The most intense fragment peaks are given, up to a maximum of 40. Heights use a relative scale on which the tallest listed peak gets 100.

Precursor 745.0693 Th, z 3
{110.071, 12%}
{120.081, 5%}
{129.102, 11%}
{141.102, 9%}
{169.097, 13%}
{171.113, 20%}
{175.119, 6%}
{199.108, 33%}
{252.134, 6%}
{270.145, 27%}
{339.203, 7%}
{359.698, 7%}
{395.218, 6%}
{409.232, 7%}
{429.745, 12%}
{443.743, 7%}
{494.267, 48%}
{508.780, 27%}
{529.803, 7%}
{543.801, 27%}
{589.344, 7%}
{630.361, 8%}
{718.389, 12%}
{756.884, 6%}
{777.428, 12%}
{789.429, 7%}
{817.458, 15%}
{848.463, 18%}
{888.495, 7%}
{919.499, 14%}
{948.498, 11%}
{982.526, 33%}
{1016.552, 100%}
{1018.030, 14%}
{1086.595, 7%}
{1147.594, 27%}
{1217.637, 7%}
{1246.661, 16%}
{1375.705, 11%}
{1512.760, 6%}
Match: TPAPVAALHEVMPAAFNELVR, confident, 99%
Modifications: none
Error: +6.1 ppm
Intensity explained: 83%
Backbone bonds with an ion: 12 of 20
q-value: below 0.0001
Measured neutral mass: 2232.186 Da
Annotated peaks: 110.07 H immonium, 120.08 F immonium, 141.10 int PA-CO, 169.10 int PA, 171.11 a2, 175.12 y1, 199.11 b2, 252.13 b3-H2O, 270.15 b3, 339.20 int APVA, 429.75 b9++, 494.27 b10++, 508.78 y9++, 543.80 b11++, 589.34 int PVAALH, 630.36 y5, 756.88 y13++, 777.43 y6, 848.46 y7, 919.50 y8, 982.53 y18++, 1016.55 y9, 1086.60 b11, 1147.59 y10, 1217.64 b12, 1246.66 y11, 1375.71 y12, 1512.76 y13

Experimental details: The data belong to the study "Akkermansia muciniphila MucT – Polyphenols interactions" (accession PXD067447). Organism: Akkermansia muciniphila ATCC BAA-835. Digested with trypsin. Acquired on Orbitrap Exploris 480 with HCD.